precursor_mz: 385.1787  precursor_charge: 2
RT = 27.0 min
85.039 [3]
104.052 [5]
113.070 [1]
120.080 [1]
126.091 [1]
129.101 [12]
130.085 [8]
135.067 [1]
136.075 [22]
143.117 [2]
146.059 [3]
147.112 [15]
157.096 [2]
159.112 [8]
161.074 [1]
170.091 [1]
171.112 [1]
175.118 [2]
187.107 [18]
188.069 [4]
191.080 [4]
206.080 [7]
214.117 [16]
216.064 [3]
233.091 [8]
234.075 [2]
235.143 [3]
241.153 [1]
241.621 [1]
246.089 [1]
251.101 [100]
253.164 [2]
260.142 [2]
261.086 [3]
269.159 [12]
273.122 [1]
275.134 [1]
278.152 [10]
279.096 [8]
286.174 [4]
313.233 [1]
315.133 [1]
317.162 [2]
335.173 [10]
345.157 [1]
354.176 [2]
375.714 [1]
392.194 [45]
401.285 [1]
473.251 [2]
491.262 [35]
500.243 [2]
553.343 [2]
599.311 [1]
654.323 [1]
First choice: DYVGGMK
Certainty: 0.99
PTMs: none | Precursor error: -6.2 ppm | Cleavages seen: 6 of 6 | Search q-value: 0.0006 | Precursor neutral mass: 768.343 Da | Residues the ladder does not order: none
Interpreted peaks:
imm(M)	104.052
y(1)-H2O	129.101
y(1)-NH3	130.085
imm(Y)	136.075
y(1)	147.112
VG internal	157.096
VGG internal	214.117
GGM internal	246.089
a(2)	251.101
y(2)-H2O	260.142
b(2)-H2O	261.086
y(2)	278.152
b(2)	279.096
y(3)-H2O	317.162
y(3)	335.173
VGGM internal	345.157
y(4)	392.194
y(5)	491.262
y(6)	654.323

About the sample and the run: Digest: trypsin. For these measurements the instrument was Orbitrap Fusion Lumos and fragmentation was done by HCD.